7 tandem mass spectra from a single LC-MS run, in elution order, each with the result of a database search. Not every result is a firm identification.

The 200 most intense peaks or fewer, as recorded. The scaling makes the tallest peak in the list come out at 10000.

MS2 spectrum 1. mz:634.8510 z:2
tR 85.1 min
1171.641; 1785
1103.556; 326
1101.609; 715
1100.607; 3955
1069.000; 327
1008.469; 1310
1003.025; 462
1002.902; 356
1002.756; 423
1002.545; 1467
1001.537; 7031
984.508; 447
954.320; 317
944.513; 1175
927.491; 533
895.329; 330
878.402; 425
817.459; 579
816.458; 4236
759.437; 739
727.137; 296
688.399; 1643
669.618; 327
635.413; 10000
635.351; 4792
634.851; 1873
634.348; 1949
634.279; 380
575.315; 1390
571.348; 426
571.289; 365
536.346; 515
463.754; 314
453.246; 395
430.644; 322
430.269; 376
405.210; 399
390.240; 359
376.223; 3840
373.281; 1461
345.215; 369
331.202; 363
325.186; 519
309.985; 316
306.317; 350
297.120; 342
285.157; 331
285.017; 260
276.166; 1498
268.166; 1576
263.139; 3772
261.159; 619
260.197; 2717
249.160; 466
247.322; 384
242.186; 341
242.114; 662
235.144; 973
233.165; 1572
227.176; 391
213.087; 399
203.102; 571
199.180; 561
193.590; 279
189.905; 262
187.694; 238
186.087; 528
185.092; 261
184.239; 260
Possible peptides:
* PAVGQGALGIETR (confident, 99%)
PTMs: none; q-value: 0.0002; Taxon: Chlorobaculum tepidum
Matched peaks: [(186.087, "int(GQ)"), (268.166, "b3+"), (276.166, "y2+"), (285.157, "int(VGQ)"), (325.186, "b4+"), (405.210, "y3+"), (453.246, "b5+"), (463.754, "y9-H2O++"), (575.315, "y5+"), (634.851, "parent++"), (688.399, "y6+"), (759.437, "y7+"), (816.458, "y8+"), (817.459, "y8+ isotope"), (927.491, "y9-NH3+"), (944.513, "y9+"), (984.508, "y10-NH3+"), (1001.537, "y10+"), (1002.545, "y10+ isotope"), (1100.607, "y11+"), (1101.609, "y11+ isotope"), (1171.641, "y12+")]

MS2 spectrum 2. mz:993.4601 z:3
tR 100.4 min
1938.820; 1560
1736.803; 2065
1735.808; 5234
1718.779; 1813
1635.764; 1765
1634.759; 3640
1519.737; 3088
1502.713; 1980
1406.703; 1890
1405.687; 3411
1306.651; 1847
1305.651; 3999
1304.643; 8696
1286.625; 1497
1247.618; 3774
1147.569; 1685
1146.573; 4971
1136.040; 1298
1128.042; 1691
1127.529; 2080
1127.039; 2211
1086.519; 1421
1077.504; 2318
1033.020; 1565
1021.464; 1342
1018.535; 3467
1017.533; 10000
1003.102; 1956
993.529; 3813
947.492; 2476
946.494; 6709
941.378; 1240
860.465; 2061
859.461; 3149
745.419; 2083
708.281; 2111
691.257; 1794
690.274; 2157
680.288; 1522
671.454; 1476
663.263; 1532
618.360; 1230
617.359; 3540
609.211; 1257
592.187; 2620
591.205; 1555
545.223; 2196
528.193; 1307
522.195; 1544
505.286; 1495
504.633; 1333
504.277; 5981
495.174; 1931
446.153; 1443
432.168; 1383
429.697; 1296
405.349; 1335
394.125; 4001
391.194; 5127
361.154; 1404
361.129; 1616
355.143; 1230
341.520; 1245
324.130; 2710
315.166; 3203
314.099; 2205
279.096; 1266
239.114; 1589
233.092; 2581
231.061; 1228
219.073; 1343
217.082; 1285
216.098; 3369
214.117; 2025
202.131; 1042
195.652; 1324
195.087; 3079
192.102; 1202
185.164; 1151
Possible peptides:
* YN[+0.9840]DTNVVIEGHTDNTGTEASNQILSER (confident, 98%)
PTMs: deamidation on N2; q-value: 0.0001; Taxon: Chlorobaculum tepidum
Matched peaks: [(195.087, "int(GH)"), (214.117, "int(NV)"), (216.098, "int(TN)"), (217.082, "int(DT)"), (231.061, "int(N[+0.9840]D)"), (239.114, "int(HT)"), (279.096, "b2+"), (315.166, "int(TNV)"), (324.130, "int(EGH)"), (391.194, "y3+"), (394.125, "b3+"), (432.168, "int(TDNT)"), (446.153, "int(N[+0.9840]DTN)"), (495.174, "b4+"), (504.277, "y4+"), (591.205, "b5-H2O+"), (592.187, "b5-NH3+"), (609.211, "b5+"), (617.359, "y5+"), (618.360, "y5+ isotope"), (680.288, "a6+"), (690.274, "b6-H2O+"), (691.257, "b6-NH3+"), (708.281, "b6+"), (745.419, "y6+"), (859.461, "y7+"), (860.465, "y7+ isotope"), (946.494, "y8+"), (947.492, "y8+ isotope"), (1017.533, "y9+"), (1018.535, "y9+ isotope"), (1021.464, "y19-NH3++"), (1077.504, "y20-H2O++"), (1086.519, "y20++"), (1127.039, "y21-H2O++"), (1136.040, "y21++"), (1146.573, "y10+"), (1147.569, "y10+ isotope"), (1247.618, "y11+"), (1286.625, "y12-H2O+"), (1304.643, "y12+"), (1305.651, "y12+ isotope"), (1306.651, "y12+ 2nd isotope"), (1405.687, "y13+"), (1502.713, "y14-NH3+"), (1519.737, "y14+"), (1634.759, "y15+"), (1635.764, "y15+ isotope"), (1718.779, "y16-NH3+"), (1735.808, "y16+"), (1736.803, "y16+ isotope")]

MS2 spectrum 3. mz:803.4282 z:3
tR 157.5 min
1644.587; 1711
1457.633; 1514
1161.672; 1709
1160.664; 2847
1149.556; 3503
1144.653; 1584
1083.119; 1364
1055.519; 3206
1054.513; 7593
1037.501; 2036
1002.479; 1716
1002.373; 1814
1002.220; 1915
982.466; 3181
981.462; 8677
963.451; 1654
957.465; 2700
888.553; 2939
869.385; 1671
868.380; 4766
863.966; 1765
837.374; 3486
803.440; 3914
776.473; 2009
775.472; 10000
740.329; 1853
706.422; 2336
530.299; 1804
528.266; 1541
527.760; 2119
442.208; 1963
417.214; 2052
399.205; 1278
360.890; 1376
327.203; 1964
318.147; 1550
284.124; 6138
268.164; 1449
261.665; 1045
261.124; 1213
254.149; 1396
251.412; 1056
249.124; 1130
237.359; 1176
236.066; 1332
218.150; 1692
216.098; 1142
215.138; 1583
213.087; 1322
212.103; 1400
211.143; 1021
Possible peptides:
* GN[+0.9840]SIHTAGELPAVGSQLPAFTLVK (leaning, 80%)
* something else (doubtful, 20%)
Matched peaks: [(268.164, "int(PAV)"), (417.214, "int(PAFT)"), (530.299, "int(PAFTL)"), (775.472, "y7+"), (776.473, "y7+ isotope"), (868.380, "b9+"), (869.385, "b9+ isotope"), (888.553, "y8+"), (963.451, "b10-H2O+"), (981.462, "b10+"), (982.466, "b10+ isotope"), (1149.556, "b12+"), (1160.664, "y11+"), (1161.672, "y11+ isotope")]

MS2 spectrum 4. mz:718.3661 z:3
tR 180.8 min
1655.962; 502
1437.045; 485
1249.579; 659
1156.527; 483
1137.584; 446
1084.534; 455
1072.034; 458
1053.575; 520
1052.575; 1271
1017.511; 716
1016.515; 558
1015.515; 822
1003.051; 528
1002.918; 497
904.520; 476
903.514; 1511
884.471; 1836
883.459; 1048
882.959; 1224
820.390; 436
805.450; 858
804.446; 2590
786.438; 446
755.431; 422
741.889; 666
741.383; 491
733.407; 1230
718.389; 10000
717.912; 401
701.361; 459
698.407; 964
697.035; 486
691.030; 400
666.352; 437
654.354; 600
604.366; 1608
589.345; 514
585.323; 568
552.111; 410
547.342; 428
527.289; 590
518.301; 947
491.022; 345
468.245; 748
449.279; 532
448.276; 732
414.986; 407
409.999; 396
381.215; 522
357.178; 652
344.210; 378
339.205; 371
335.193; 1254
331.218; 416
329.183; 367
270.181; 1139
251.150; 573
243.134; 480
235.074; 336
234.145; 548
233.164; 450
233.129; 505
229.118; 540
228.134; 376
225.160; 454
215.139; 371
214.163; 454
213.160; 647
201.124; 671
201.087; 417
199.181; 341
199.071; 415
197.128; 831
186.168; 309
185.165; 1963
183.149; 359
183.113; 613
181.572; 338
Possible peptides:
* KLDEVIGEMSM[+15.9949]VAEGVLTSK isolated at M+1 (confident, 99%)
PTMs: oxidation on M11; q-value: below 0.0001; Taxon: Chlorobaculum tepidum
Matched peaks: [(225.160, "b2-NH3+"), (234.145, "y2+"), (270.181, "int(VIG)"), (335.193, "y3+"), (339.205, "b3-H2O+"), (357.178, "int(VAEG)"), (448.276, "y4+"), (468.245, "b4-H2O+"), (547.342, "y5+"), (585.323, "b5+"), (604.366, "y6+"), (698.407, "b6+"), (733.407, "y7+"), (755.431, "b7+"), (786.438, "y8-H2O+"), (804.446, "y8+"), (805.450, "y8+ isotope"), (884.471, "b8+"), (903.514, "y9+"), (904.520, "y9+ isotope"), (1015.515, "b9+"), (1016.515, "b9+ isotope"), (1084.534, "b10-H2O+"), (1137.584, "y11+"), (1249.579, "b11+")]

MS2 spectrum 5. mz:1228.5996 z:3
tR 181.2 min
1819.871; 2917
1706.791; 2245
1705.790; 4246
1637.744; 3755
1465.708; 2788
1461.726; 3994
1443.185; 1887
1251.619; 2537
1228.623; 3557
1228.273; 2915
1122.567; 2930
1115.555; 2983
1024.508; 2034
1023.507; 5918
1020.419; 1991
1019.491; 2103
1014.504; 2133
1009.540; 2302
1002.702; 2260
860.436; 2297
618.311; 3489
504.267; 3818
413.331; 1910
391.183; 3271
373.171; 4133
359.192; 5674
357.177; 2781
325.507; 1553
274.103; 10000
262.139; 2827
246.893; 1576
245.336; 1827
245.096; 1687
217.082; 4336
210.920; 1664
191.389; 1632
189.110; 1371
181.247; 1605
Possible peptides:
* SEGIVSLLEFRDDDEIKVGDDVEVYLENIEDK isolated at M+1 (fairly confident, 90%)
PTMs: none; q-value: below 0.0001; Taxon: Chlorobaculum tepidum
Matched peaks: [(217.082, "b2+"), (262.139, "y2+"), (274.103, "b3+"), (357.177, "int(LEN)"), (373.171, "y3-H2O+"), (391.183, "y3+"), (504.267, "y4+"), (618.311, "y5+"), (860.436, "y7+"), (1023.507, "y8+"), (1024.508, "y8+ isotope"), (1122.567, "y9+"), (1228.273, "parent+++"), (1251.619, "y10+"), (1461.726, "b13+"), (1465.708, "y12+"), (1637.744, "y14+"), (1705.790, "b15+"), (1706.791, "b15+ isotope")]

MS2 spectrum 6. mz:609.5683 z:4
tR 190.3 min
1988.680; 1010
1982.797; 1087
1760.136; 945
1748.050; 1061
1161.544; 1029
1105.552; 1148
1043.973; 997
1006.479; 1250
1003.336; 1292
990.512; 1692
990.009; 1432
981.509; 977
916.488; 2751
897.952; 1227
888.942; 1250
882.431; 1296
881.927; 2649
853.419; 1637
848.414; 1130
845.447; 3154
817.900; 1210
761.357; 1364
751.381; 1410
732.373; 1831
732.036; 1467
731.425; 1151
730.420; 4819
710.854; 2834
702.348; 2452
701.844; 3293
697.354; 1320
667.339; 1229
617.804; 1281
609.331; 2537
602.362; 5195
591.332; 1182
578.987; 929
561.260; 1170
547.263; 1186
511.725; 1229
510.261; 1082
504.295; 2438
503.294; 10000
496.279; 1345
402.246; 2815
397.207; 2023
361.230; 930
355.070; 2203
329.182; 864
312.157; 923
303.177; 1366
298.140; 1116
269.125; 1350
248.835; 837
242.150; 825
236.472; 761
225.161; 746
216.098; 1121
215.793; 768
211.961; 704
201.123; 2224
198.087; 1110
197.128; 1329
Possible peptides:
* GALSQALVDEVIVSVADGAVTVQR with a potassium ion in place of a proton (+37.956 Da) (unlocalised) (fairly confident, 90%)
Taxon: Chlorobaculum tepidum
Matched peaks: [(198.087, "int(SQ-H2O)"), (201.123, "int(LS)"), (216.098, "int(SQ)"), (242.150, "b3+"), (303.177, "y2+"), (329.182, "b4+"), (402.246, "y3+"), (503.294, "y4+"), (504.295, "y4+ isotope"), (602.362, "y5+"), (730.420, "y7+"), (731.425, "y7+ isotope"), (845.447, "y8+"), (848.414, "y16++"), (888.942, "y17-H2O++"), (897.952, "y17++"), (916.488, "y9+"), (981.509, "y19-NH3++"), (990.009, "y19++"), (990.512, "y19++ isotope")]

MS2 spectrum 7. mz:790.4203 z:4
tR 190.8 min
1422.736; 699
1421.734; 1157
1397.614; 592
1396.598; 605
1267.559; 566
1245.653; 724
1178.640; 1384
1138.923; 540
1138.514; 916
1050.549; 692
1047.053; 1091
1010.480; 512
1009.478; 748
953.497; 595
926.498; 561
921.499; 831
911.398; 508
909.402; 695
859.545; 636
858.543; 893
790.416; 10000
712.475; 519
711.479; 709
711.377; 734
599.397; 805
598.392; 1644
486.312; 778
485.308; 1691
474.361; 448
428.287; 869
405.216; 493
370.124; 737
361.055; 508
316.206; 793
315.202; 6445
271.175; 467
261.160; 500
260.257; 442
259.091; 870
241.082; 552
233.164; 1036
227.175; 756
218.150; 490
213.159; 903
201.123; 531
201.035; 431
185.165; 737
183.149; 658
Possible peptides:
* GLAESPIGEVLVEESLIGWKEYELEVIR isolated at M+1 (fairly confident, 90%)
PTMs: none; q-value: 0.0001; Taxon: Chlorobaculum tepidum
Matched peaks: [(271.175, "y2-NH3+"), (315.202, "y5++"), (711.377, "y11++"), (921.499, "y7+"), (953.497, "b10+"), (1050.549, "y8+"), (1178.640, "y9+"), (1245.653, "y21++"), (1421.734, "y11+"), (1422.736, "y11+ isotope")]

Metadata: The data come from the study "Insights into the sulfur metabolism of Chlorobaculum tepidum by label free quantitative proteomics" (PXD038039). The sample was sourced from Chlorobaculum tepidum TLS. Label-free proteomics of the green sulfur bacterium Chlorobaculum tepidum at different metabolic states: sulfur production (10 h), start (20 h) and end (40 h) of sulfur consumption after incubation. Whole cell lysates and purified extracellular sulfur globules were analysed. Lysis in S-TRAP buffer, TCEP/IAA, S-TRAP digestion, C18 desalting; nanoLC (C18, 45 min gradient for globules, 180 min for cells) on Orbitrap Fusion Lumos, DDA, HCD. The sample: material: whole cell lysate; time: 40 hours post incubation. The proteins underwent trypsin digestion. Ion dissociation was performed by HCD.